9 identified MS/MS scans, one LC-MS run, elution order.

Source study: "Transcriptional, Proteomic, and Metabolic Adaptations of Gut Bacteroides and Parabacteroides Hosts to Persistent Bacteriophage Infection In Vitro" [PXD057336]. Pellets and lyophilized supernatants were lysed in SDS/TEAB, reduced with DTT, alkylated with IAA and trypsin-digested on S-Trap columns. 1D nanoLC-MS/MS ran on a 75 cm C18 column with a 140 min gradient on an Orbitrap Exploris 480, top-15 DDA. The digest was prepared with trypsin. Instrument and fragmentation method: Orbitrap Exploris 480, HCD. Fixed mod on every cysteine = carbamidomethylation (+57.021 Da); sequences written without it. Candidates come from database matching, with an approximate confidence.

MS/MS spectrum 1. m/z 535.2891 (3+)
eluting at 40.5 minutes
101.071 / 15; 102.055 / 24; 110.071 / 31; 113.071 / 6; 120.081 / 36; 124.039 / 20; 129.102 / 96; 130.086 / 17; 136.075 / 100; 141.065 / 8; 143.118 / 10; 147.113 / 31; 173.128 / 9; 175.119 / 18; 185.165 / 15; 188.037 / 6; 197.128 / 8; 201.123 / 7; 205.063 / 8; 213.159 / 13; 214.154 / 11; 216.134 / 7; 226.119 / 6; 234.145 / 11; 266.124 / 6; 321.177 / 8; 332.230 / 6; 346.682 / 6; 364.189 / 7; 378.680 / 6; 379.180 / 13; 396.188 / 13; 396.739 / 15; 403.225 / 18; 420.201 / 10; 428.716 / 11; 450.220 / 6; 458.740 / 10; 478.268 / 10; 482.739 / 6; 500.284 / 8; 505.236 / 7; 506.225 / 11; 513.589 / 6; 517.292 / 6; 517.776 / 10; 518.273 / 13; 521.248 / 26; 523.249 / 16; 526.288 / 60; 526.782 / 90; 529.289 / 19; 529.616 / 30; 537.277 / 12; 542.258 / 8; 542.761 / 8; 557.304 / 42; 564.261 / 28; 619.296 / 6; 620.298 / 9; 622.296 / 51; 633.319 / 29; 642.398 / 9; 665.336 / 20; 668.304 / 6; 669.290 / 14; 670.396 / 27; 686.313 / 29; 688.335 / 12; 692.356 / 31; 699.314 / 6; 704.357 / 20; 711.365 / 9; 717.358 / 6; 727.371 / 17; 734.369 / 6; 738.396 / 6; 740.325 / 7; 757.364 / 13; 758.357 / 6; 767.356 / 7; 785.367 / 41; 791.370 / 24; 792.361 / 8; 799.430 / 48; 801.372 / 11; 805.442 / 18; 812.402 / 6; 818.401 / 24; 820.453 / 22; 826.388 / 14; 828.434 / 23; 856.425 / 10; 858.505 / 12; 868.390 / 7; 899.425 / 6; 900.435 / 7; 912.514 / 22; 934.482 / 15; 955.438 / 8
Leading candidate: RLTEGIELKNESSK
Confidence in the match: probable
Explained intensity: 28%
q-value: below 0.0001
Taxon: Bacteroides intestinalis
Precursor neutral mass: 1602.845 Da
Marked peaks: {"102.06": "imm. E", "129.10": "y1-H2O", "130.09": "y1-NH3", "147.11": "y1", "216.13": "y2-H2O", "234.15": "y2", "321.18": "y3", "346.68": "y6++", "403.23": "y7++", "450.22": "y4", "458.74": "y8-H2O++", "500.28": "b4", "529.29": "p-H2O+++", "529.62": "p-NH3+++", "557.30": "b5", "564.26": "y5", "692.36": "y6", "799.43": "b7", "805.44": "y7", "912.51": "b8", "934.48": "y8"}

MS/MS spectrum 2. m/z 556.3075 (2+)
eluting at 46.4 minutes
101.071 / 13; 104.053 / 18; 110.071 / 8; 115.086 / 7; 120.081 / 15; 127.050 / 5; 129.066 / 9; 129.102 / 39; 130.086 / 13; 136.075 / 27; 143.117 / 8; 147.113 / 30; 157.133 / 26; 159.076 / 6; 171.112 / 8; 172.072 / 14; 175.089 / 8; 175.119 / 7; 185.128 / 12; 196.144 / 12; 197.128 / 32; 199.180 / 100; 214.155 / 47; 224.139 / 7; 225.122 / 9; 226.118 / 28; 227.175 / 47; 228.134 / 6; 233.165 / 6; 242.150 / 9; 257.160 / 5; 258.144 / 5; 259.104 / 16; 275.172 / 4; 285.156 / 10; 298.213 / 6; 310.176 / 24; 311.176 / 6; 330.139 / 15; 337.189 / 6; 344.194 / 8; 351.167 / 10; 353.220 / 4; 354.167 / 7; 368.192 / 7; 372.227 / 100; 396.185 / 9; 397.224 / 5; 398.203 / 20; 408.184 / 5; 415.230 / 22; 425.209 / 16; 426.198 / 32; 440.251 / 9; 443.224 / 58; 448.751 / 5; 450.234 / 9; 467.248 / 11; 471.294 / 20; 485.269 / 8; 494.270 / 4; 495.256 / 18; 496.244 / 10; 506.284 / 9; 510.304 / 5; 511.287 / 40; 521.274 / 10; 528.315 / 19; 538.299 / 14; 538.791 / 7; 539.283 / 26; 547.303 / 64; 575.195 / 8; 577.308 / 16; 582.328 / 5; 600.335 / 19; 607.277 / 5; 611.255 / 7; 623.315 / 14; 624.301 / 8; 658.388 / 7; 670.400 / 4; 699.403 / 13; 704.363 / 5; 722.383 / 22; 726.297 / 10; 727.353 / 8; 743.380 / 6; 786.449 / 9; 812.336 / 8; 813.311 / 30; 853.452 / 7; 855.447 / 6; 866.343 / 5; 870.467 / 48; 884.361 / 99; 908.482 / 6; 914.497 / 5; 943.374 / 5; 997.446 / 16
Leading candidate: QIGNVEVPQK
Confidence in the match: confident
Explained intensity: 33%
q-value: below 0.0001
Precursor neutral mass: 1110.600 Da
Marked peaks: {"101.07": "a1", "129.10": "y1-H2O", "130.09": "y1-NH3", "147.11": "y1", "214.16": "a2", "224.14": "b2-H2O", "225.12": "b2-NH3", "242.15": "b2", "257.16": "y2-H2O", "258.14": "y2-NH3", "275.17": "y2", "285.16": "internal IGN", "372.23": "y3", "396.19": "b4-NH3", "471.29": "y4", "494.27": "b5-H2O", "495.26": "b5-NH3", "547.30": "p-H2O++", "582.33": "y5-H2O", "600.34": "y5", "623.32": "b6-H2O", "624.30": "b6-NH3", "699.40": "y6", "722.38": "b7-H2O", "853.45": "y8-NH3", "870.47": "y8"}
Likely co-fragmented peptide: LLASDDADYK (2+), giving b2 227.18, b3 298.21, y2 310.18, y4 496.24, y6 726.30, y8 884.36, y9 997.45

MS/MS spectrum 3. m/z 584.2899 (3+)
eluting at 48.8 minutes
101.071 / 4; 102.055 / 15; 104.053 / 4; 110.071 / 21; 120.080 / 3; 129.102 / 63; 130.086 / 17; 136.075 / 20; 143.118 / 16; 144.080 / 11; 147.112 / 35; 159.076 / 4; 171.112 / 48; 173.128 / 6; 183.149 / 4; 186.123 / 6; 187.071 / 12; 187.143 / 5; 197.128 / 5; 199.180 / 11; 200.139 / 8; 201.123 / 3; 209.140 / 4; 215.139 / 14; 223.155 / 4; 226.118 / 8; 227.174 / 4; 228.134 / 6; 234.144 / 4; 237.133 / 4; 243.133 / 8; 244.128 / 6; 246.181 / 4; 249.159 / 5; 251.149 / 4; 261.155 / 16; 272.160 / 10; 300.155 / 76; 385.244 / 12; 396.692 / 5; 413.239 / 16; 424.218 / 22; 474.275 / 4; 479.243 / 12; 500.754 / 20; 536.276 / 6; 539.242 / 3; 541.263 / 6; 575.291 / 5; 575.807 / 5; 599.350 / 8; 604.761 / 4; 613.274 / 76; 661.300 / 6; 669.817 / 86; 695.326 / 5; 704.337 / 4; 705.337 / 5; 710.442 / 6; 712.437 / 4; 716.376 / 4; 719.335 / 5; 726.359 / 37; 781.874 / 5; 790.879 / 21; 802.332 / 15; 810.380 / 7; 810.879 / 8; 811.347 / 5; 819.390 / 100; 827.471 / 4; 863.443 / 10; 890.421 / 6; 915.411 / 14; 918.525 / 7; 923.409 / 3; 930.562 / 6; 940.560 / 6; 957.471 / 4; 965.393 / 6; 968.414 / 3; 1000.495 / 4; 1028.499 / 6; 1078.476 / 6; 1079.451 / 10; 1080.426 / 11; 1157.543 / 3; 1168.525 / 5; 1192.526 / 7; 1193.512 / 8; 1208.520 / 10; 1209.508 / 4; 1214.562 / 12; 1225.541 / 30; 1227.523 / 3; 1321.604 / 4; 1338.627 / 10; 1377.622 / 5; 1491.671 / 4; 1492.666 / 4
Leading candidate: IGEIIGGSEREADYNK
Confidence in the match: confident
Explained intensity: 68%
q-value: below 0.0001
Precursor neutral mass: 1749.848 Da
Marked peaks: {"102.06": "imm. E", "129.10": "y1-H2O", "130.09": "y1-NH3", "136.08": "imm. Y", "143.12": "a2", "147.11": "y1", "159.08": "internal GE-CO", "171.11": "b2", "187.07": "internal GE", "199.18": "internal II-CO", "215.14": "internal EI-CO", "227.17": "internal II", "228.13": "internal IGG", "243.13": "internal EI", "244.13": "y2-NH3", "261.16": "y2", "272.16": "a3", "300.16": "b3", "385.24": "a4", "413.24": "b4", "424.22": "y3", "539.24": "y4", "604.76": "y11-NH3++", "613.27": "y11++", "661.30": "y12-NH3++", "669.82": "y12++", "726.36": "y13++", "781.87": "y14-H2O++", "790.88": "y14++", "810.38": "y15-H2O++", "810.88": "y15-NH3++", "819.39": "y15++", "1168.53": "y10", "1208.52": "y11-NH3", "1225.54": "y11", "1321.60": "y12-NH3", "1338.63": "y12"}

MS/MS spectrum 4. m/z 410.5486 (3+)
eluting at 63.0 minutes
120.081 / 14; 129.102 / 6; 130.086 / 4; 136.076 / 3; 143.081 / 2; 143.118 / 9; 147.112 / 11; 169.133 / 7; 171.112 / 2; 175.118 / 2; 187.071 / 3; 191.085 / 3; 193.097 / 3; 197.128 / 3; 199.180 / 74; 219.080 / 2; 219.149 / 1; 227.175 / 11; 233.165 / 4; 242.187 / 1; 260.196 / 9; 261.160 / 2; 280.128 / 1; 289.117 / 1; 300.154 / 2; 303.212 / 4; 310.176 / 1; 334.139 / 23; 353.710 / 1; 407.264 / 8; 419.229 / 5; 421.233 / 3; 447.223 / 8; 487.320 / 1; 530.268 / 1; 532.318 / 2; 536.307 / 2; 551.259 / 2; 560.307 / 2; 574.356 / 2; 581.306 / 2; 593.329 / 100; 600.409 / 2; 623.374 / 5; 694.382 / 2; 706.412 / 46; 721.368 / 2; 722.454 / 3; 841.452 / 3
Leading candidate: GLSMFIYDKR
Confidence in the match: probable
Explained intensity: 11%
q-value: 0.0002
Precursor neutral mass: 1228.624 Da
Marked peaks: {"120.08": "imm. F", "136.08": "imm. Y", "143.12": "a2", "171.11": "b2", "175.12": "y1", "303.21": "y2", "421.23": "y6++", "530.27": "y8++", "581.31": "y4", "694.38": "y5", "841.45": "y6"}
Likely co-fragmented peptide: ILGEFLK (2+), giving y1 147.11, b2 227.18, y2 260.20, y3 407.26, y4 536.31, b5 560.31, y5 593.33, y6 706.41

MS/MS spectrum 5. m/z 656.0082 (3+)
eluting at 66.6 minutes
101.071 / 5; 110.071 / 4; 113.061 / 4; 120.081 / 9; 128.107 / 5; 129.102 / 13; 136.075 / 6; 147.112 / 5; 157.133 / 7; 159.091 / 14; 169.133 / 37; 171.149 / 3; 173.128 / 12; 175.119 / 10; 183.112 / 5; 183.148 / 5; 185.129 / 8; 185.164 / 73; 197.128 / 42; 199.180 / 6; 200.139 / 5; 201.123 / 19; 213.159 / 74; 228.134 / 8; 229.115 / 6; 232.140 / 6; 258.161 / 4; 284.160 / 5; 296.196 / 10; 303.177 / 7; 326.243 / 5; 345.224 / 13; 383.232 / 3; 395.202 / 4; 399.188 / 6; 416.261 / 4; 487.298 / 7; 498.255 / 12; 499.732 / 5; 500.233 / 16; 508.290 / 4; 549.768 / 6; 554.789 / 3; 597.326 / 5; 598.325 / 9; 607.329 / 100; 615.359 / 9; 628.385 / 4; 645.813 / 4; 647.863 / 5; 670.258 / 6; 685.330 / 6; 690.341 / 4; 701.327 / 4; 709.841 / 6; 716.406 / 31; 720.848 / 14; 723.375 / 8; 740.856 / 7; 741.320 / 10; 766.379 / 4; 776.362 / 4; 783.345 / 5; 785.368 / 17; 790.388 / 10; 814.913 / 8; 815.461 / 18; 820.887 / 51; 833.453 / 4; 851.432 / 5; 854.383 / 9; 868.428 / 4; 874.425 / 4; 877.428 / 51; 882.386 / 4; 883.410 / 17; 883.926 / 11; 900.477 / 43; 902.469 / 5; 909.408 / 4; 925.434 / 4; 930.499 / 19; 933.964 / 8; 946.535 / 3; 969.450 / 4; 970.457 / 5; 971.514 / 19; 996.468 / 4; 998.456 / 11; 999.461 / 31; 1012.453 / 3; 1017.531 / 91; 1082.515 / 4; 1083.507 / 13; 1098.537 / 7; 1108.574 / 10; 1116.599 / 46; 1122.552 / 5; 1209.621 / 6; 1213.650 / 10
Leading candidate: VLIAEACTHAPLTEDIGR
Confidence in the match: confident
Explained intensity: 33%
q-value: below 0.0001
Precursor neutral mass: 1965.003 Da
Marked peaks: {"110.07": "imm. H", "175.12": "y1", "185.16": "a2", "213.16": "b2", "232.14": "y2", "326.24": "b3", "345.22": "y3", "498.26": "b9++", "554.79": "y10++", "685.33": "y12++", "690.34": "y6", "720.85": "y13++", "776.36": "y14-H2O++", "785.37": "y14++", "820.89": "y15++", "868.43": "y16-H2O++", "877.43": "y16++", "900.48": "y8", "933.96": "y17++", "971.51": "y9", "1108.57": "y10", "1209.62": "y11"}
Likely co-fragmented peptide: VPVSDVTQALAGR (2+), giving b2 197.13, b3 296.20, y3 303.18, y4 416.26, y5 487.30, b6 597.33, y6 615.36, y7 716.41, y9 930.50, y10 1017.53, y11 1116.60, y12 1213.65

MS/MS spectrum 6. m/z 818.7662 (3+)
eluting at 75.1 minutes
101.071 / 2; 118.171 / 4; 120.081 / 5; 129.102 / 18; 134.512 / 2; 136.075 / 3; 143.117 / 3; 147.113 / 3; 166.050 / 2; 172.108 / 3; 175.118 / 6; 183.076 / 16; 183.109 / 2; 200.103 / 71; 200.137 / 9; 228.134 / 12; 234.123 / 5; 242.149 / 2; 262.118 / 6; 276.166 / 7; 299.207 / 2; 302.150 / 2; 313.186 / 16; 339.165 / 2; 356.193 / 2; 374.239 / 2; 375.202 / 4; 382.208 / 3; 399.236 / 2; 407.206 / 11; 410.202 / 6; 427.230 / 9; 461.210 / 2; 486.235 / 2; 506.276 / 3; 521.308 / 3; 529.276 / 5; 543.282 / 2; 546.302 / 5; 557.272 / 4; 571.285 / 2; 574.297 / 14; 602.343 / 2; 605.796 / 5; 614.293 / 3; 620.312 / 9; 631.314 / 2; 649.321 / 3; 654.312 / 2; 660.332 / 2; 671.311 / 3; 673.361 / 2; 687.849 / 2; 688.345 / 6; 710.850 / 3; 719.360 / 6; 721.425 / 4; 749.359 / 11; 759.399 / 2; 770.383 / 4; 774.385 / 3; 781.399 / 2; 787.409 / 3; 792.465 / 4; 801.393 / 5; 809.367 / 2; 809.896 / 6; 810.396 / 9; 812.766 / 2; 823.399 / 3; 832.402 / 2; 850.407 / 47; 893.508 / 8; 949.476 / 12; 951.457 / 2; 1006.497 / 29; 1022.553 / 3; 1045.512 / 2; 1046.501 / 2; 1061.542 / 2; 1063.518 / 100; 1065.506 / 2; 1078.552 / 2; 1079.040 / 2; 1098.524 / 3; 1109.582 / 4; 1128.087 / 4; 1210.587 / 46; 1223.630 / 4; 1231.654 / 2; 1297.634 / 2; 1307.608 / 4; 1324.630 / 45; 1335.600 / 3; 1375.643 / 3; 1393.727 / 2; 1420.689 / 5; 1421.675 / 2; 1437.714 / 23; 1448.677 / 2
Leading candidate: AKVDNYKELGLNSETATVFNLK
Confidence in the match: probable
Explained intensity: 12%
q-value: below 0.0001
Precursor neutral mass: 2453.277 Da
Marked peaks: {"120.08": "imm. F", "129.10": "y1-H2O", "136.08": "imm. Y", "147.11": "y1", "200.14": "b2", "299.21": "b3", "374.24": "y3", "521.31": "y4", "673.36": "b12++", "721.43": "y6", "781.40": "b14++", "792.47": "y7", "812.77": "p-H2O+++", "823.40": "b15-NH3++", "893.51": "y8", "1022.55": "y9", "1061.54": "b9", "1078.55": "y19++", "1109.58": "y10", "1128.09": "y20++", "1223.63": "y11", "1231.65": "b11", "1393.73": "y13"}
Likely co-fragmented peptide: AQLNFGGVTENVMTR (2+), giving y1 175.12, b2 200.10, y2 276.17, b3 313.19, y3 407.21, b4 427.23, y4 506.28, b5 574.30, b7 688.35, y6 749.36, b8 787.41, y7 850.41, y8 949.48, y9 1006.50, y10 1063.52, y11 1210.59, y12 1324.63, y13 1437.71

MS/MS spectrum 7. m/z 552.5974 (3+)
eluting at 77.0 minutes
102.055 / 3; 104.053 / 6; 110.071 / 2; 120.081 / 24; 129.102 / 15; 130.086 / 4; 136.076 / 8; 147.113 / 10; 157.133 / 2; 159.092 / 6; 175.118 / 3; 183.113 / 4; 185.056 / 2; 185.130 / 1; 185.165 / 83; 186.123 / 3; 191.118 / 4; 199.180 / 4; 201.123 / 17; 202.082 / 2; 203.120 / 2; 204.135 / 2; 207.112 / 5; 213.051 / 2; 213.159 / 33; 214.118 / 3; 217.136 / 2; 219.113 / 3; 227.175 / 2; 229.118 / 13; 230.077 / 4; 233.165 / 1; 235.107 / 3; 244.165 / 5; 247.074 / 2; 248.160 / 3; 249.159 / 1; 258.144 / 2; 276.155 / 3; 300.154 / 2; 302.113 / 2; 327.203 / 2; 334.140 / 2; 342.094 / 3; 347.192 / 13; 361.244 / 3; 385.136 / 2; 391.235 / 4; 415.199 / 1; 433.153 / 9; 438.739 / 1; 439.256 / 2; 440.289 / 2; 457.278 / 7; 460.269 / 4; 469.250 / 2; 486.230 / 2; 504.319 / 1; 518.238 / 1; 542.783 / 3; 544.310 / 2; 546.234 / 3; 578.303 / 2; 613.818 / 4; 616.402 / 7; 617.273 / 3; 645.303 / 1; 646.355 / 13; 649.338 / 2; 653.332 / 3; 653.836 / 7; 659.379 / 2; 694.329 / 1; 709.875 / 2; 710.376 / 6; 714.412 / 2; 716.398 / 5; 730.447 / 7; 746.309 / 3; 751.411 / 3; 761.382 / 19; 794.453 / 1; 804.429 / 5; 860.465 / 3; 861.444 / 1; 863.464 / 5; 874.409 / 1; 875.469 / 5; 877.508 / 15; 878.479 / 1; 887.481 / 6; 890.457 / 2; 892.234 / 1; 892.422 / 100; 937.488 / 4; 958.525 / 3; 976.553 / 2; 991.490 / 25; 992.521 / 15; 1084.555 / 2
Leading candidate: DNEAAAFWEQHLPK
Confidence in the match: probable
Explained intensity: 15%
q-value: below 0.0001
Taxon: Bacteroides intestinalis
Precursor neutral mass: 1654.770 Da
Marked peaks: {"102.06": "imm. E", "110.07": "imm. H", "120.08": "imm. F", "129.10": "y1-H2O", "130.09": "y1-NH3", "147.11": "y1", "159.09": "imm. W", "202.08": "a2", "213.05": "b2-NH3", "230.08": "b2", "244.17": "y2", "342.09": "b3-NH3", "469.25": "y7++", "542.78": "y8++", "578.30": "y9++", "613.82": "y10++", "649.34": "y11++", "751.41": "y6", "937.49": "y7", "1084.56": "y8"}
Likely co-fragmented peptide: IVMDWIAEK (2+), giving b2 213.16, y2 276.16, y3 347.19, b5 645.30, y5 646.36, y6 761.38, y7 892.42, y8 991.49

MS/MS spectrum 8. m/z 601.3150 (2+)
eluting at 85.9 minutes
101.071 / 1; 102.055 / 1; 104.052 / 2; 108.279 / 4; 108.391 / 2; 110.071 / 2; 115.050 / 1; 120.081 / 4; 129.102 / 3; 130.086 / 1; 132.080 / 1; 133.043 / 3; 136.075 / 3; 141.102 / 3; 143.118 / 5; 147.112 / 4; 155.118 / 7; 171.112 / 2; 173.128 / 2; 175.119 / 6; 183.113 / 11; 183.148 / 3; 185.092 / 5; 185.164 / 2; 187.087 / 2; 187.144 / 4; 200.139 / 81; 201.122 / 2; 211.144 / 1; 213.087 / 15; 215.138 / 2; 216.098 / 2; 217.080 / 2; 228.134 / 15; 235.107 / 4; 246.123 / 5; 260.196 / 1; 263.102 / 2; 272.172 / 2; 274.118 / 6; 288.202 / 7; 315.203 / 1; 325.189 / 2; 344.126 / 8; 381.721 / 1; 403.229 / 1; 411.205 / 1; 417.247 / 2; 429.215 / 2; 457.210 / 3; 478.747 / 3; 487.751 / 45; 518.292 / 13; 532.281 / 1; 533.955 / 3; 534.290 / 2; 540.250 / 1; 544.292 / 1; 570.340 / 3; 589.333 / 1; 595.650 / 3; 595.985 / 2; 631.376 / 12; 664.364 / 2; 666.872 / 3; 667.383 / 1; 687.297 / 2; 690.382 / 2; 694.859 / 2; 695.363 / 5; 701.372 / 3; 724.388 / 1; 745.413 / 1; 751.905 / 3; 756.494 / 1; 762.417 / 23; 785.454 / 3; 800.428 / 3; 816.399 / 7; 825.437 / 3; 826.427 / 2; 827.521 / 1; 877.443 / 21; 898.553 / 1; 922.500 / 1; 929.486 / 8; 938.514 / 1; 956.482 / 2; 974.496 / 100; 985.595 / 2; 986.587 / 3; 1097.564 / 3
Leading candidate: NLPDMLTELR
Confidence in the match: confident
Explained intensity: 69%
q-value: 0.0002
Taxon: Bacteroides intestinalis
Precursor neutral mass: 1200.615 Da
Marked peaks: {"102.06": "imm. E", "104.05": "imm. M", "175.12": "y1", "183.15": "internal LP-CO", "185.09": "internal PD-CO", "187.14": "internal LT-CO", "200.14": "a2", "211.14": "internal LP", "213.09": "internal PD", "215.14": "internal LT", "228.13": "b2", "288.20": "y2", "325.19": "b3", "344.13": "internal PDM", "417.25": "y3", "457.21": "internal LPDM", "478.75": "y8-H2O++", "487.75": "y8++", "518.29": "y4", "544.29": "y9++", "631.38": "y5", "687.30": "internal PDMLTE", "762.42": "y6", "877.44": "y7", "956.48": "y8-H2O", "974.50": "y8"}

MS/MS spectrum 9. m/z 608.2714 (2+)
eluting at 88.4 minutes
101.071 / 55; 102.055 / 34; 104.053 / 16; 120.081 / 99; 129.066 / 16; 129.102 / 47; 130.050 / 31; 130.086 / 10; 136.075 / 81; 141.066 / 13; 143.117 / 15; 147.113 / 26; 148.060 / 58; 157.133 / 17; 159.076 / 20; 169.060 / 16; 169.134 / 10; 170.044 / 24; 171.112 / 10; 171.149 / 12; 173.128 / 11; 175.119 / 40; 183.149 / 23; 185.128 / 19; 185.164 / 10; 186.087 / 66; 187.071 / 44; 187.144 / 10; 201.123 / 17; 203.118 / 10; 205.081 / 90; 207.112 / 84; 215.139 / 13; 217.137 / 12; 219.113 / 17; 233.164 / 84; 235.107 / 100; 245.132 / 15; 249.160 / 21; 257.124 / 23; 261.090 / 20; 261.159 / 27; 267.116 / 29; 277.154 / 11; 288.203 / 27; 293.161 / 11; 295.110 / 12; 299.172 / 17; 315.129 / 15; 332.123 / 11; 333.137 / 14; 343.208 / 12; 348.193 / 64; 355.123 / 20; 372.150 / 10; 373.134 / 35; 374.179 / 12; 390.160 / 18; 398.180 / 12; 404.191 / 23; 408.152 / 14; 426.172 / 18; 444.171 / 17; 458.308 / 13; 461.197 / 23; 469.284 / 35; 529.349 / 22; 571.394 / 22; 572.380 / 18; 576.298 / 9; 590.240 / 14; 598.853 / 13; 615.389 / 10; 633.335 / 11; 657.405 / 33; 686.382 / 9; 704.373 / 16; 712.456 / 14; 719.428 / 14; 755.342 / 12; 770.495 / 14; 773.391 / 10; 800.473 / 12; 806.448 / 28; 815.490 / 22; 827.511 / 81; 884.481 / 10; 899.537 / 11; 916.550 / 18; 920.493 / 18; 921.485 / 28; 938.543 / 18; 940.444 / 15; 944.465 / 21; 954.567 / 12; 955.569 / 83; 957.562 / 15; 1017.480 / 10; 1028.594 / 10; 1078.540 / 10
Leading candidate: AYLMEFAGQGE
Confidence in the match: confident
Explained intensity: 38%
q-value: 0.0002
Taxon: Bacteroides intestinalis
Precursor neutral mass: 1214.528 Da
Marked peaks: {"101.07": "imm. Q", "102.06": "imm. E", "104.05": "imm. M", "120.08": "imm. F", "130.05": "y1-H2O", "136.08": "imm. Y", "148.06": "y1", "187.07": "y2-H2O", "205.08": "y2", "207.11": "a2", "235.11": "b2", "257.12": "internal AGQ", "315.13": "y3-H2O", "333.14": "y3", "348.19": "b3", "372.15": "y4-H2O", "373.13": "y4-NH3", "390.16": "y4", "404.19": "internal FAGQ", "444.17": "y5-NH3", "461.20": "y5", "755.34": "b6"}